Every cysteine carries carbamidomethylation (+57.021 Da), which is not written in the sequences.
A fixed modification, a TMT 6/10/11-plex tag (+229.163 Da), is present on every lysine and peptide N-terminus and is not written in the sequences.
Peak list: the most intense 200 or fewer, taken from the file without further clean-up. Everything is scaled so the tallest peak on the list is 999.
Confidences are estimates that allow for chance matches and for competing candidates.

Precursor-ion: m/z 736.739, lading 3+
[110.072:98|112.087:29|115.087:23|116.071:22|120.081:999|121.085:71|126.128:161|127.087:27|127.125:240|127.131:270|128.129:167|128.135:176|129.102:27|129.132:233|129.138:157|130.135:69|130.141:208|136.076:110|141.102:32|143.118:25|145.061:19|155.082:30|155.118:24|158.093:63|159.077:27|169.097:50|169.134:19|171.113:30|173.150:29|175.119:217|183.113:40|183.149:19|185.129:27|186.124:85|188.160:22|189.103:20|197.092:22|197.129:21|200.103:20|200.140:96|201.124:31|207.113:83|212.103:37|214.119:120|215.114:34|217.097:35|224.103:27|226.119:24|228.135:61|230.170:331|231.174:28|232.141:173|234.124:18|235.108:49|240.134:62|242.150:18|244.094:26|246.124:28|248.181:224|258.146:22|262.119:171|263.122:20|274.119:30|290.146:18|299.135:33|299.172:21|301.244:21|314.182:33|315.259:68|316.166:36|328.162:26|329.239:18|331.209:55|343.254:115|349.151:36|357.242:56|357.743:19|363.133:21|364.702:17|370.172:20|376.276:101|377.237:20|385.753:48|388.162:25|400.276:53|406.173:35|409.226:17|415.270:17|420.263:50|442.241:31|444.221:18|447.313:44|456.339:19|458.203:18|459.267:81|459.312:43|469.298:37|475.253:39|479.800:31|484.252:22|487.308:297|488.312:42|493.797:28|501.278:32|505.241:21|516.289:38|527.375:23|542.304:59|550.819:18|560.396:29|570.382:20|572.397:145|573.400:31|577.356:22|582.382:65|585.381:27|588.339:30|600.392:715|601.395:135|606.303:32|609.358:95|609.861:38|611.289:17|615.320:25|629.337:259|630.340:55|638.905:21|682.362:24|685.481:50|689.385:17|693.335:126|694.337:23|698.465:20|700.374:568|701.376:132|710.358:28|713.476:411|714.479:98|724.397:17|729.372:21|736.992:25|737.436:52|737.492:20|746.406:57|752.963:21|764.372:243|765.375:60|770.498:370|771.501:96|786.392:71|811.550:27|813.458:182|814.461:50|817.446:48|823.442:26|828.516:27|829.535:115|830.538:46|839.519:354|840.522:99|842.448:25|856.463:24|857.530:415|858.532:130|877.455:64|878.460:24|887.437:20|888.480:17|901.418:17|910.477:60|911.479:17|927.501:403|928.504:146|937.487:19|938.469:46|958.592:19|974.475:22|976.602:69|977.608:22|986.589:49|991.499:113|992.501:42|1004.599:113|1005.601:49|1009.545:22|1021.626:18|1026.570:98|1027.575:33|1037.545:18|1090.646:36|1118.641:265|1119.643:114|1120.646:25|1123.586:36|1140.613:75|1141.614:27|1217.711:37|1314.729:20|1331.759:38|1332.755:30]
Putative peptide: IGSLLGSFNVNIASM[Oxidation]QVGR (99%)
Modifications: oxidation on M15 | Formula: C93[13C]4H163N26[15N]O29S | Calculated mass: 2207.1935 Da | Bonds covered: 18 of 18 | Source protein: D-3-phosphoglycerate dehydrogenase (Synpcc7942_1501, Q31N38) | Protein positions: 489-507 | Organism: Synechococcus elongatus
Labelled peaks: [(112.087, "Imm-R-NH3"), (120.081, "Imm-F"), (121.085, "Imm-F iso1"), (126.128, "reporter ion"), (127.125, "reporter ion"), (127.131, "reporter ion"), (128.129, "reporter ion"), (128.135, "reporter ion"), (129.132, "reporter ion"), (129.138, "reporter ion"), (130.135, "reporter ion"), (130.141, "reporter ion"), (143.118, "LG-CO internal"), (145.061, "GS internal"), (158.093, "y1-NH3"), (159.077, "AS internal"), (171.113, "LG internal"), (175.119, "y1"), (183.113, "SL-H2O internal"), (185.129, "IA internal"), (186.124, "NV-CO internal"), (200.140, "NI-CO internal"), (201.124, "SL internal"), (207.113, "SF-CO internal"), (214.119, "NV internal"), (215.114, "y2-NH3"), (217.097, "SF-H2O internal"), (228.135, "NI internal"), (230.170, "whole tag"), (231.174, "whole tag iso1"), (232.141, "y2"), (234.124, "FN-CO internal"), (235.108, "SF internal"), (240.134, "GSL-H2O internal"), (258.146, "GSL internal"), (262.119, "FN internal"), (263.122, "FN internal iso1"), (299.172, "NIA internal"), (314.182, "y3-NH3"), (315.259, "a1"), (328.162, "NVN internal"), (331.209, "y3"), (343.254, "b1"), (349.151, "SFN internal"), (363.133, "SM[Oxidation]Q internal"), (400.276, "b2"), (406.173, "GSFN internal"), (442.241, "y4-NH3"), (459.267, "y4"), (459.312, "a3"), (469.298, "b3-H2O"), (487.308, "b3"), (488.312, "b3 iso1"), (542.304, "y5-CH4SO"), (572.397, "a4"), (573.400, "a4 iso1"), (582.382, "b4-H2O"), (600.392, "b4"), (601.395, "b4 iso1"), (606.303, "y5"), (629.337, "y6-CH4SO"), (630.340, "y6-CH4SO iso1"), (685.481, "a5"), (693.335, "y6"), (694.337, "y6 iso1"), (700.374, "y7-CH4SO"), (701.376, "y7-CH4SO iso1"), (713.476, "b5"), (714.479, "b5 iso1"), (764.372, "y7"), (765.375, "y7 iso1"), (770.498, "b6"), (771.501, "b6 iso1"), (813.458, "y8-CH4SO"), (814.461, "y8-CH4SO iso1"), (829.535, "a7"), (830.538, "a7 iso1"), (839.519, "b7-H2O"), (840.522, "b7-H2O iso1"), (857.530, "b7"), (858.532, "b7 iso1"), (877.455, "y8"), (878.460, "y8 iso1"), (927.501, "y9-CH4SO"), (928.504, "y9-CH4SO iso1"), (974.475, "y9-NH3"), (976.602, "a8"), (977.608, "a8 iso1"), (986.589, "b8-H2O"), (991.499, "y9"), (992.501, "y9 iso1"), (1004.599, "b8"), (1005.601, "b8 iso1"), (1026.570, "y10-CH4SO"), (1027.575, "y10-CH4SO iso1"), (1090.646, "a9"), (1118.641, "b9"), (1119.643, "b9 iso1"), (1120.646, "b9 iso2"), (1140.613, "y11-CH4SO"), (1141.614, "y11-CH4SO iso1"), (1217.711, "b10"), (1314.729, "b11-NH3"), (1331.759, "b11"), (1332.755, "b11 iso1")]

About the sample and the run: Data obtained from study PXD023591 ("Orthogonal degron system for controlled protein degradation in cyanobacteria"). The specimen is from Synechococcus elongatus PCC 7942 = FACHB-805. Recorded for this sample: strain: PCC 7942; method: TMT labelling, nanoLC-MS/MS Q Exactive HF-X, HCD DDA; mixed conditions: uninduced, 2 h induced, 4 h induced degron system (3 replicates each). Enzyme: trypsin.